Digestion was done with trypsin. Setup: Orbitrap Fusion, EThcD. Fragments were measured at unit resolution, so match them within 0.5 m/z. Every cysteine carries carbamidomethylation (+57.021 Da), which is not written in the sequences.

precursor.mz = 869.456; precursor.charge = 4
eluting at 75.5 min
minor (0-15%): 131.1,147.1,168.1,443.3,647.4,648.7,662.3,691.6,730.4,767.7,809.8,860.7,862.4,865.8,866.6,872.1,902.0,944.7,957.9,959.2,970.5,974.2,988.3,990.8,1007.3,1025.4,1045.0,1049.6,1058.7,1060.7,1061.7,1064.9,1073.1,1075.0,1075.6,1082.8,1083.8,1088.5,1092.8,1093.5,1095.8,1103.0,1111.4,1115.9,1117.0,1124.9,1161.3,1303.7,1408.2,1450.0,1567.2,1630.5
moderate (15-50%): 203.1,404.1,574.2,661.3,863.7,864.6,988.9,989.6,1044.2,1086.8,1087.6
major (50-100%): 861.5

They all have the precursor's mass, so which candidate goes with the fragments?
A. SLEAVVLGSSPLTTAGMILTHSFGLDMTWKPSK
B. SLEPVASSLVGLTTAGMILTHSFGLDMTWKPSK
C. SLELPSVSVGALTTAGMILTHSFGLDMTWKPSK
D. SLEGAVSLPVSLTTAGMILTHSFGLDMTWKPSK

Answer: D

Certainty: confident, 99%
Identified fragments: 131.1 is z1, 147.1 is y1, 404.1 is c4, 443.3 is z4, 574.2 is c6, 661.3 is c7, 730.4 is z6, 861.5 is z7, 970.5 is c10, 988.9 is z17++, 1025.4 is y18++, 1044.2 is z30+++, 1060.7 is y19++